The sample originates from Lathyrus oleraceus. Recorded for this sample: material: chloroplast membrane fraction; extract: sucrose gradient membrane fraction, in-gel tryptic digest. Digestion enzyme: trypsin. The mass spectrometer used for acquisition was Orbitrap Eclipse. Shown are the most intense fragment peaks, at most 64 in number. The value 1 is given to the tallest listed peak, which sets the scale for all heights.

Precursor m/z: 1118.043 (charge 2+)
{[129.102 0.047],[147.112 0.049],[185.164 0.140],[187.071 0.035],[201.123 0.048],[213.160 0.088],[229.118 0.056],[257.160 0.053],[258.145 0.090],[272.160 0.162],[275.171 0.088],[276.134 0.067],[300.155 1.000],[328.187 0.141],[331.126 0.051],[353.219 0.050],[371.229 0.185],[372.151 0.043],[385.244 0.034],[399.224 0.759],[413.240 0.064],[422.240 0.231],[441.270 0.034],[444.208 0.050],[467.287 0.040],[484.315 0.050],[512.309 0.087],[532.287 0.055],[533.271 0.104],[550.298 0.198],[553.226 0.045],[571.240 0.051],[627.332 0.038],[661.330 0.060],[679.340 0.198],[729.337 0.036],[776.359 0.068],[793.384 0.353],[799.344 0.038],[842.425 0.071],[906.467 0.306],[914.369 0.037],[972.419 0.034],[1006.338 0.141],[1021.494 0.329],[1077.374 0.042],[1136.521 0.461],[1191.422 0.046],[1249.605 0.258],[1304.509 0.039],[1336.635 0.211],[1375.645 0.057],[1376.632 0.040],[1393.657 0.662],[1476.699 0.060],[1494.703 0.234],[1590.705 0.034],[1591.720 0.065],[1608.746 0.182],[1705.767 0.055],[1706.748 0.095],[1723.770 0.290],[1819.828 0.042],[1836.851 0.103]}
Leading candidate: ADIVIDNTGSLDDLNEQFQK
P(correct): 0.99
Modified residues: none
Calculated monoisotopic mass: 2234.0703 Da
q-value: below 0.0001
Peak assignments:
129.102: y1-H2O
147.112: y1
185.164: internal IV-CO
187.071: b2
201.123: internal SL
213.160: internal IV
229.118: internal DI
257.160: y2-H2O
258.145: y2-NH3
272.160: a3
275.171: y2
276.134: internal QF
300.155: b3
328.187: internal DIV
331.126: internal DNT
371.229: a4
372.151: internal NEQ
399.224: b4
422.240: y3
441.270: internal DIVI
444.208: internal IDNT
484.315: a5
512.309: b5
532.287: y4-H2O
533.271: y4-NH3
550.298: y4
627.332: b6
661.330: y5-H2O
679.340: y5
776.359: y6-NH3
793.384: y6
842.425: b8
906.467: y7
1021.494: y8
1136.521: y9
1249.605: y10
1336.635: y11
1375.645: y12-H2O
1376.632: y12-NH3
1393.657: y12
1476.699: y13-H2O
1494.703: y13
1591.720: y14-NH3
1608.746: y14
1705.767: y15-H2O
1706.748: y15-NH3
1723.770: y15
1819.828: y16-NH3
1836.851: y16